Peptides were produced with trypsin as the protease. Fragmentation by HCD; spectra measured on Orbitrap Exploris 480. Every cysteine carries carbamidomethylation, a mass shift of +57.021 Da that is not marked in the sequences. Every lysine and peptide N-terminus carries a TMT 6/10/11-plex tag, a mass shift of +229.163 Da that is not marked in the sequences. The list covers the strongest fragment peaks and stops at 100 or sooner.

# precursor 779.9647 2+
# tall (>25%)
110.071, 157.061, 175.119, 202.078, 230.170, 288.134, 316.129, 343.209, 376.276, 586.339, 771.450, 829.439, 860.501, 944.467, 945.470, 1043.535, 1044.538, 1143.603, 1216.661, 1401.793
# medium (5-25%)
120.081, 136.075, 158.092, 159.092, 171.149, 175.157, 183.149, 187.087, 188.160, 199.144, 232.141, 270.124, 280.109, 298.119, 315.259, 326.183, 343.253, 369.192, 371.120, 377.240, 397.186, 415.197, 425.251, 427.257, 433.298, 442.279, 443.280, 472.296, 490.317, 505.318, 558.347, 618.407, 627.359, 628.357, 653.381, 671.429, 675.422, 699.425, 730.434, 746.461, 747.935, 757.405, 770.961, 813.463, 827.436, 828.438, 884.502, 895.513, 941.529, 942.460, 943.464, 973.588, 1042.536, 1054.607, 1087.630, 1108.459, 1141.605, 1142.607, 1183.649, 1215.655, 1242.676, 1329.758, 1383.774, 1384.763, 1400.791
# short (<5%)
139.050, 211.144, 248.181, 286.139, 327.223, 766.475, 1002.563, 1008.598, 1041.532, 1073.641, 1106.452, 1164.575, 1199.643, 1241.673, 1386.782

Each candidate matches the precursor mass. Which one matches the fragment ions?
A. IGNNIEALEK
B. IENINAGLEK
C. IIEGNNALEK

IENINAGLEK, listed as B. Ion matches (b and y): 9 for A, 18 for B and 8 for C.

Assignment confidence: very high, 99%
Ion assignments: 230.170 cleaved tag; 1216.661 y9; 376.276 y1; 586.339 b3; 771.450 precursor-NH3^2; 860.501 y6; 343.253 b1; 472.296 b2; 1183.649 b9; 675.422 y4; 746.461 y5; 813.463 b5; 315.259 a1; 699.425 b4; 505.318 y2; 1087.630 y8; 884.502 b6; 671.429 a4; 941.529 b7; 770.961 precursor-H2O^2; 1054.607 b8; 973.588 y7; 618.407 y3; 558.347 a3; 1199.643 y9-NH3